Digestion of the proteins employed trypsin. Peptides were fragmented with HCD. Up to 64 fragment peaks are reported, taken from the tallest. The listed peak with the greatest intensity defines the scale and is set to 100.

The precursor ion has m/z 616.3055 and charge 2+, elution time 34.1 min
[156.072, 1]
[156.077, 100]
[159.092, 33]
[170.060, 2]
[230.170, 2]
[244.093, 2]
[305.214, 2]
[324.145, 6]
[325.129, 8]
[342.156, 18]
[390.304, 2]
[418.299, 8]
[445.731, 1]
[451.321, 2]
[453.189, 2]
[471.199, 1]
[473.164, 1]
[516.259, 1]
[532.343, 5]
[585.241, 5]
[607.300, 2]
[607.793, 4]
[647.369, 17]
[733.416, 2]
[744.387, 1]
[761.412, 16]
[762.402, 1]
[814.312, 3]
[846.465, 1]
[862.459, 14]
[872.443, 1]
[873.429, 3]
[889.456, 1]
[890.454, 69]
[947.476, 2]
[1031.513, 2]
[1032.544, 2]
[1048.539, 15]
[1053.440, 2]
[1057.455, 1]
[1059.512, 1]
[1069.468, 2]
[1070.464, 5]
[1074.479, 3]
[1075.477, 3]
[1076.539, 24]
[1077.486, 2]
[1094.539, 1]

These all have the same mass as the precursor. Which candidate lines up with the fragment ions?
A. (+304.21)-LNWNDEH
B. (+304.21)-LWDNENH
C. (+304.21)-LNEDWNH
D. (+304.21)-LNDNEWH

D; (+304.21)-LNDNEWH. Matched b and y ion counts: 6 for A, 4 for B, 5 for C and 11 for D.

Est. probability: 99%
Peak identities:
156.08,y1
342.16,y2
471.20,y3
585.24,y4
814.31,y6
418.30,b1
532.34,b2
647.37,b3
761.41,b4
890.45,b5
1076.54,b6
324.15,y2-H2O
453.19,y3-H2O
744.39,b4-NH3
872.44,b5-H2O
873.43,b5-NH3
1059.51,b6-NH3
390.30,a1
733.42,a4
862.46,a5
1048.54,a6
607.30,p-H2O^2+
607.79,p-NH3^2+
244.09,NE internal
473.16,NDNE internal
159.09,imm W
305.21,tag ion